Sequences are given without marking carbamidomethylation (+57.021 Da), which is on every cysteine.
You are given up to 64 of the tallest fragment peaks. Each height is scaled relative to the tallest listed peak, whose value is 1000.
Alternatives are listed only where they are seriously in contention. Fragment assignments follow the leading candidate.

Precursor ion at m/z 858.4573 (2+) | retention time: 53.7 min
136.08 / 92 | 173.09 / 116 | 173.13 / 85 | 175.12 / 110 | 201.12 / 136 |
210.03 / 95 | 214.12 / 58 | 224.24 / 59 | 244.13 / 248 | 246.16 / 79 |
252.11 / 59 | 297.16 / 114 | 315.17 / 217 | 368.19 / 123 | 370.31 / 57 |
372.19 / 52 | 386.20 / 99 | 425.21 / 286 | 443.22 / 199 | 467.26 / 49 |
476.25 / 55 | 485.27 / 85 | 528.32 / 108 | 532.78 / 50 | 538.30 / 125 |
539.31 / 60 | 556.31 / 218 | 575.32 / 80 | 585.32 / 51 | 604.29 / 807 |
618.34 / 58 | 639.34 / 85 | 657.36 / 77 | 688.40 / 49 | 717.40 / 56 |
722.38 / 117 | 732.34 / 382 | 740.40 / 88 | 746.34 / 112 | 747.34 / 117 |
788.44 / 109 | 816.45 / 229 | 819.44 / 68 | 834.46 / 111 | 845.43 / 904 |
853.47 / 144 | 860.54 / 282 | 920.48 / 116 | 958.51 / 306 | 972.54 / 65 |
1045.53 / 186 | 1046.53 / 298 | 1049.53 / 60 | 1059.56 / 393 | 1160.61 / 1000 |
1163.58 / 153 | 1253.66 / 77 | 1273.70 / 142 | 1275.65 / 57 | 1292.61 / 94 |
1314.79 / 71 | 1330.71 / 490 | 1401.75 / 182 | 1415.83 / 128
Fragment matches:
173.09 → b2
175.12 → y1
214.12 → internal AAA
244.13 → b3
297.16 → b4-H2O
315.17 → b4
368.19 → b5-H2O
386.20 → b5
425.21 → b6-H2O
443.22 → b6
528.32 → a7
538.30 → b7-H2O
556.31 → b7
604.29 → y6
639.34 → b8-H2O
657.36 → b8
732.34 → y7
740.40 → b9-H2O
845.43 → y8
958.51 → y9
1059.56 → y10
1160.61 → y11
1273.70 → y12
1330.71 → y13
1401.75 → y14
Possible sequences: {"TAAAAGITTIIQPGGSMR": "99%"}
PTMs: none
Monoisotopic mass: 1714.9036 Da
Precursor mass error: -2.1 ppm
Cleavages seen: 12 of 17
Protein: Bifunctional purine biosynthesis protein PurH (purH, P74741)
Protein positions: 469-486
Observed mass: 1714.900 Da

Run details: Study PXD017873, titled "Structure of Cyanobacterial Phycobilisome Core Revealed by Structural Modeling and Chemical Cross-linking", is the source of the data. The sample under study is from Synechocystis sp. PCC 6803 substr. GT-S. Sample conditions: treatment: BS3 chemical cross-linking. Cleavage enzyme: trypsin. Mass spectrometer used: Q Exactive HF.